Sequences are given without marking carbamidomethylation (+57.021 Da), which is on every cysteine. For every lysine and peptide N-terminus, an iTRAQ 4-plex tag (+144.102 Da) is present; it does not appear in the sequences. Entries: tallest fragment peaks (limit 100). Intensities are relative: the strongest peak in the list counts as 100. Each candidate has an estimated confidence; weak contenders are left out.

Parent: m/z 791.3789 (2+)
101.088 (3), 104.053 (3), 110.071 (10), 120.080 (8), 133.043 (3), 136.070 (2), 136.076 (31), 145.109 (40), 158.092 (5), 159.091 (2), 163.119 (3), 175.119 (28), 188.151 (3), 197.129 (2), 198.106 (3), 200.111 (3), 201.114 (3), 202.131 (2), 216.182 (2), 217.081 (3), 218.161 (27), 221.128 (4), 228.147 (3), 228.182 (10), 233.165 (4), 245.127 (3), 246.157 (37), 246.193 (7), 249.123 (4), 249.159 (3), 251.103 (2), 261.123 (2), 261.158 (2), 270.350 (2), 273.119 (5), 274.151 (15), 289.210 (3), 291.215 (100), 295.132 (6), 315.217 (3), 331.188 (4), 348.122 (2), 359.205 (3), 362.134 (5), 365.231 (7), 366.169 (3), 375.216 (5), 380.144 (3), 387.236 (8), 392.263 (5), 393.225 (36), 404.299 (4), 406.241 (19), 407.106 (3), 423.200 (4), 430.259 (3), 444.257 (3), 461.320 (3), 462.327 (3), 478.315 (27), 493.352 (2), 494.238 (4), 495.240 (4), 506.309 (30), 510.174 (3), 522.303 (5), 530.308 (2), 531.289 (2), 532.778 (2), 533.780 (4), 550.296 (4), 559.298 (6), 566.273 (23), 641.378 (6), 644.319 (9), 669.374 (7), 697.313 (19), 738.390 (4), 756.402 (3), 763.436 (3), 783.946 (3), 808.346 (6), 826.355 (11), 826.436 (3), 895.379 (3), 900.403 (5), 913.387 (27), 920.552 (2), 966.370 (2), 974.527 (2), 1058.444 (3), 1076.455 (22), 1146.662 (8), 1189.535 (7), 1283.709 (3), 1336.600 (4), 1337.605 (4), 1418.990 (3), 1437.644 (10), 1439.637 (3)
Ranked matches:
#1 TFLYSEMCN(deam)K [0.99]
Elemental formula: C64[13C]6H108N14[15N]2O21S2
Share of listed intensity explained: 66%
Backbone bonds with an ion: 9 of 9
Protein: A-kinase anchor protein 4 (Akap4, Q60662)
Organism: Mus musculus
Measured neutral mass: 1580.743 Da
Residues whose order the peaks leave open: none
Explained peaks: y1 = 291.215, tag ion = 145.109, b1 = 246.157, b2 = 393.225, immonium Y = 136.076, b3 = 506.309, y6 = 913.387, a1 = 218.161, a3 = 478.315, y3 = 566.273, y7 = 1076.455, y4 = 697.313, y2 = 406.241, y5 = 826.355, immonium F = 120.080, b4 = 669.374, y8 = 1189.535, a2 = 365.231, y5-H2O = 808.346, a4 = 641.378, YSE-H2O internal = 362.134, b2-H2O = 375.216, b5-H2O = 738.390, y9 13C = 1337.605, FL-CO internal = 233.165, y9 = 1336.600, YSE internal = 380.144, SE internal = 217.081, y7-H2O = 1058.444, immonium C(cam) = 133.043, y6-H2O = 895.379, immonium M = 104.053, MCN(deam) internal = 407.106, b5 = 756.402, SEM internal = 348.122, FL internal = 261.158, YS internal = 251.103

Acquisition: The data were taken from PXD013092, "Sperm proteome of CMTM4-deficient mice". organism=Mus musculus. The sample: material: sperm; itraq mix: Cmtm4 knockout and wild type. Cleaved with trypsin. Mass spectrometer used: Q Exactive.